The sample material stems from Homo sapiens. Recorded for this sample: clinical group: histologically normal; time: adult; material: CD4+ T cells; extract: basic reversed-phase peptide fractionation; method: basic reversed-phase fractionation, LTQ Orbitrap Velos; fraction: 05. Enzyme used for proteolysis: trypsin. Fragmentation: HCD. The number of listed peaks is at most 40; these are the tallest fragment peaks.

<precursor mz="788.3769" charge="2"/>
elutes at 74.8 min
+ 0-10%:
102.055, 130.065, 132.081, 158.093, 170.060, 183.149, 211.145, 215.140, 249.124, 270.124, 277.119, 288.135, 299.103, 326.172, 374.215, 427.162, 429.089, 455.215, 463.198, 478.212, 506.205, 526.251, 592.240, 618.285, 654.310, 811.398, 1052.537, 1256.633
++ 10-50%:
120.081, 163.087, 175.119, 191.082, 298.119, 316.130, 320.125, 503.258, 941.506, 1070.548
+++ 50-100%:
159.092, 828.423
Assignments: y1 = 175.119, y3 = 374.215, y4 = 503.258, y5 = 618.285, y7 = 828.423, y8 = 941.506, y9 = 1070.548, y10 = 1256.633, b1 = 191.082, b2 = 320.125, b3 = 506.205, y1-NH3 = 158.093, y7-NH3 = 811.398, y9-H2O = 1052.537, a1 = 163.087, a3 = 478.212, int(LP-CO) = 183.149, int(LP) = 211.145, int(EW-CO) = 288.135, int(EW-H2O) = 298.119, int(EW) = 316.130, int(PLD) = 326.172, int(PLDE) = 455.215, int(PLDEA) = 526.251, int(PLDEAQ) = 654.310, imm. E = 102.055, imm. F = 120.081, imm. W = 159.092
Interpretation: (carb)-FEWELPLDEAQR [high, 99%]
Molecular formula: C71H102N18O23
Cleavages seen: 9 of 11
Protein: Extended synaptotagmin-1 (ESYT1, Q9BSJ8)
Observed mass: 1574.739 Da
Order not fixed by the main ion series: P6-L7, A10-Q11